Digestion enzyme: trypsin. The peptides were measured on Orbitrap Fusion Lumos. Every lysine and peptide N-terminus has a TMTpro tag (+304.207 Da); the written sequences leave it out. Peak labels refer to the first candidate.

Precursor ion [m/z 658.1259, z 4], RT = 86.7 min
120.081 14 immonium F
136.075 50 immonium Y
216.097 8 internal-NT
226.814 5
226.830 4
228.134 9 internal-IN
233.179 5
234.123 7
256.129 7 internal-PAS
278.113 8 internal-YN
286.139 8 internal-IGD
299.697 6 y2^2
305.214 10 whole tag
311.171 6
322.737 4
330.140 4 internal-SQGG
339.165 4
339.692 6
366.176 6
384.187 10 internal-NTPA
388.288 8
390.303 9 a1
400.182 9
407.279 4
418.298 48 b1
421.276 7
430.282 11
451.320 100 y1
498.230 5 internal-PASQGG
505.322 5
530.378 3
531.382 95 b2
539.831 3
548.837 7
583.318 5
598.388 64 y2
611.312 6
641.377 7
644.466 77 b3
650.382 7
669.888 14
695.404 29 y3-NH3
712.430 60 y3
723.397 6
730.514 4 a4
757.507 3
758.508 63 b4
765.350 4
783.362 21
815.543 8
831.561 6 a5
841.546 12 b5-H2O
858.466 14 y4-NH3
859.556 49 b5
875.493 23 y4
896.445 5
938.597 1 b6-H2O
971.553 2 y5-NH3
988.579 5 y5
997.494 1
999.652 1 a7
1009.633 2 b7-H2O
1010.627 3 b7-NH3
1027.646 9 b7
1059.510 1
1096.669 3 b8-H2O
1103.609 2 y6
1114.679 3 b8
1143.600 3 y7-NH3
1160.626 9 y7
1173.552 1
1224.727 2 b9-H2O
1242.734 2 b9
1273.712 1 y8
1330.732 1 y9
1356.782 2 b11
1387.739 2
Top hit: ILINTPASQGGIGDLYNFK
Assignment confidence: very strong
Lower-ranked matches: none
Modified residues: only the fixed ones | Calculated monoisotopic mass: 2628.4772 Da | Precursor error: -1.0 ppm | Precursor neutral mass: 2628.474 Da